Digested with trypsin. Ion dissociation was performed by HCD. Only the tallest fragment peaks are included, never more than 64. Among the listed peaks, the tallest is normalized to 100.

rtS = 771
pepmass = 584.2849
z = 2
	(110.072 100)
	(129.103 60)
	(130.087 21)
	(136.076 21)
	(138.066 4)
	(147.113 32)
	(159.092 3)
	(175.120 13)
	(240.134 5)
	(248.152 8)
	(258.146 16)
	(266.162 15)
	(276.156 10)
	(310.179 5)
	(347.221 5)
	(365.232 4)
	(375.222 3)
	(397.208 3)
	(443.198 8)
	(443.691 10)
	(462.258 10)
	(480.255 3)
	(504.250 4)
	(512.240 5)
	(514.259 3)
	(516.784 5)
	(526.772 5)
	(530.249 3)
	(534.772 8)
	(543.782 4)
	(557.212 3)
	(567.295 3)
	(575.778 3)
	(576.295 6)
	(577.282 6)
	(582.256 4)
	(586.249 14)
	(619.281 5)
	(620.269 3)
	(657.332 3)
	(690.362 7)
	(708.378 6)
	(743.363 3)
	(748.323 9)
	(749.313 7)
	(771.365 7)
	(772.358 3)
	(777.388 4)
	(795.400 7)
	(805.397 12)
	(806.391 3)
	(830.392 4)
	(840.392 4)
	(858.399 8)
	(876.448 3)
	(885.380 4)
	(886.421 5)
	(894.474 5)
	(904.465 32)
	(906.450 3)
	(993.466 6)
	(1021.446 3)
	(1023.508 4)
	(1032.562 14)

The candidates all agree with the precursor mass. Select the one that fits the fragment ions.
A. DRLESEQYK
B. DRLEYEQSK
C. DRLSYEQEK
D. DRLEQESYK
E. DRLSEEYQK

D, that is, DRLEQESYK. In terms of matched b and y ions, the counts are 6 for A, 4 for B, 4 for C, 8 for D and 3 for E.

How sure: 98%
Ions assigned:
mz,ion
129.103,y1-18
130.087,y1-17
136.076,immonium Y
147.113,y1
310.179,y2
397.208,y3
514.259,b4
526.772,y8^2+
575.778,prec-17^2+
771.365,b6
840.392,b7-18
858.399,b7
993.466,a8
1021.446,b8